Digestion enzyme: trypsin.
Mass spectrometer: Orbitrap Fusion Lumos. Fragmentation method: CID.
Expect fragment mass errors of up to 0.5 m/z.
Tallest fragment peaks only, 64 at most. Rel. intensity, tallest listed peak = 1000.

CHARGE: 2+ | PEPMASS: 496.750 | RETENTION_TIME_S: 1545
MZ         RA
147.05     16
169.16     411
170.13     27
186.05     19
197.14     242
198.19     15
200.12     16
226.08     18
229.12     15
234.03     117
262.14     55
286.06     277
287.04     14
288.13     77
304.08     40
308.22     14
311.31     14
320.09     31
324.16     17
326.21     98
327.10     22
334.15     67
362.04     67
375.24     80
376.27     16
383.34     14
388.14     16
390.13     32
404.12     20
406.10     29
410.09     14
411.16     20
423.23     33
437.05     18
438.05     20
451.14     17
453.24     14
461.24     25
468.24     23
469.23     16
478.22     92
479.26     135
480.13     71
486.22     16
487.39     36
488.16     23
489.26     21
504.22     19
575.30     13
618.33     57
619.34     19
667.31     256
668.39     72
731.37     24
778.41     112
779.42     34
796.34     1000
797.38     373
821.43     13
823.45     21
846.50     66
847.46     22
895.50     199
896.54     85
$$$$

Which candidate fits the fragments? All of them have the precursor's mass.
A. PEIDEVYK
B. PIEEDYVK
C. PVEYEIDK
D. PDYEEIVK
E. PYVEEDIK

C (PVEYEIDK). Matched ions (b and y): 5 for A, 5 for B, 14 for C, 5 for D and 7 for E.

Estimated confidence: 0.99
Fragment annotation:
y6 796.34
a2 169.16
y6 iso1 797.38
y5 667.31
b2 197.14
y7 895.50
y6-H2O 778.41
b3 326.21
y7 iso1 896.54
y3 375.24
y5 iso1 668.39
y5++ 334.15
b7 846.50
b5 618.33
y2 262.14
a4 461.24
b6 731.37
b7 iso1 847.46
b4 489.26
b5 iso1 619.34
y3 iso1 376.27